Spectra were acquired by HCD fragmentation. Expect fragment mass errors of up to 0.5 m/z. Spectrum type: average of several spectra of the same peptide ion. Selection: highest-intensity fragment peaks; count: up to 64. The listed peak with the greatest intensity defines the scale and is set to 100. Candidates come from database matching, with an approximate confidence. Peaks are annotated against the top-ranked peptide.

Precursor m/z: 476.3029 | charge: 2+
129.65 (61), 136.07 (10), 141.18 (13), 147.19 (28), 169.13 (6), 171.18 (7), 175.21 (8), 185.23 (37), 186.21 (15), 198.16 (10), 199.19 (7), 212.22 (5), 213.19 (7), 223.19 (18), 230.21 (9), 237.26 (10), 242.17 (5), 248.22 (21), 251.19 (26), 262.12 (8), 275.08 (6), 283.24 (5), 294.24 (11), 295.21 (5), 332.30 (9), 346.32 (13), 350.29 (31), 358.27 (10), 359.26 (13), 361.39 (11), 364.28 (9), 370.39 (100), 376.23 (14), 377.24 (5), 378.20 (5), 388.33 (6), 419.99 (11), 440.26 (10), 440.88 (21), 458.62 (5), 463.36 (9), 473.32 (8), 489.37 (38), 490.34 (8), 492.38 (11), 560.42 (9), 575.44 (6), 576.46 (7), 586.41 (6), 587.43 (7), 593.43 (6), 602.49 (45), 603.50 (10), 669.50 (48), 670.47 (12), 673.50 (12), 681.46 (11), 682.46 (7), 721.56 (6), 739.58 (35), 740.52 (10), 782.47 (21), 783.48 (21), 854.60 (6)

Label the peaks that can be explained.
| m/z | ion |
|---|---|
| 147.19 | y1 |
| 248.22 | y2 |
| 376.23 | y3 |
| 489.37 | y4 |
| 602.49 | y5 |
| 739.58 | y6 |
| 370.39 | y6^2 |
| 419.99 | y7^2 |
| 213.19 | b2 |
| 350.29 | b3 |
| 463.36 | b4 |
| 576.46 | b5 |
| 230.21 | y2-18 |
| 358.27 | y3-18 |
| 359.26 | y3-17 |
| 721.56 | y6-18 |
| 332.30 | b3-18 |
| 185.23 | a2 |
| 377.24 | y3 M+1 |
| 490.34 | y4 M+1 |
| 603.50 | y5 M+1 |
| 740.52 | y6 M+1 |

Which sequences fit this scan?
* LVHLLQTK | almost certain

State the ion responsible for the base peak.
The annotation at m/z 370.39 is y6^2, which stands for the last 6 residues (HLLQTK), charge 2+.

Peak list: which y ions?
y1, y2, y3, y4, y5, y6 and y7.

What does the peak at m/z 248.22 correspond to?
m/z 248.22 is assigned as y2, that is, the last 2 residues (TK), charge 1+.

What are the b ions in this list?
b2, b3, b4 and b5.